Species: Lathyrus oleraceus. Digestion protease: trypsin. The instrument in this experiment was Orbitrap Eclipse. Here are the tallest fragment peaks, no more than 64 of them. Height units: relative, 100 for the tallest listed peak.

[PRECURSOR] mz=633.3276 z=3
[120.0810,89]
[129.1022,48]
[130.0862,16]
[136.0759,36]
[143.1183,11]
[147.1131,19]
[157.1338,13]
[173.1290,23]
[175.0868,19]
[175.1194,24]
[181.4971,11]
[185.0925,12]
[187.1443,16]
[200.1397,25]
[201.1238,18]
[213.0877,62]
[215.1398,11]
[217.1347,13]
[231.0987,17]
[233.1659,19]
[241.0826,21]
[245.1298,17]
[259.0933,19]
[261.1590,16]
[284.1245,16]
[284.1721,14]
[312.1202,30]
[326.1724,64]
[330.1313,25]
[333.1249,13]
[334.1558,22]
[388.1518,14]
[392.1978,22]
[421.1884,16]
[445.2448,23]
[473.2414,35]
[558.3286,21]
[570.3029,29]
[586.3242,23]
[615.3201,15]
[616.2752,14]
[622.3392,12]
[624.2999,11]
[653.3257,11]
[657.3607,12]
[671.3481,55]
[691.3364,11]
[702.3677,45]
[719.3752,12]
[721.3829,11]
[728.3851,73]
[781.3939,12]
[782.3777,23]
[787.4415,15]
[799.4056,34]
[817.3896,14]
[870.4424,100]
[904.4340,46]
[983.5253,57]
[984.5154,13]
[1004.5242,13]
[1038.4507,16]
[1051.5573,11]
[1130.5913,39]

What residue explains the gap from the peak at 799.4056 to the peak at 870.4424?
Gap 71.0368: alanine (A), residue mass 71.0371.

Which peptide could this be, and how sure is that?
EEALPDLFLAQTGTGAHK, probability 99%

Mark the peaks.
| m/z | ion |
|---|---|
| 120.0810 | immonium F |
| 129.1022 | y1-H2O |
| 130.0862 | y1-NH3 |
| 147.1131 | y1 |
| 185.0925 | int. PD-CO |
| 213.0877 | int. PD |
| 231.0987 | a2 |
| 233.1659 | int. LF-CO |
| 241.0826 | b2-H2O |
| 259.0933 | b2 |
| 261.1590 | int. LF |
| 284.1721 | y2 |
| 312.1202 | b3-H2O |
| 326.1724 | int. LPD |
| 330.1313 | b3 |
| 473.2414 | int. PDLF |
| 570.3029 | y6 |
| 586.3242 | int. PDLFL |
| 622.3392 | y12^2+ |
| 657.3607 | int. PDLFLA |
| 671.3481 | y7 |
| 719.3752 | y14-H2O^2+ |
| 728.3851 | y14^2+ |
| 781.3939 | y8-H2O |
| 782.3777 | y8-NH3 |
| 799.4056 | y8 |
| 870.4424 | y9 |
| 983.5253 | y10 |
| 1130.5913 | y11 |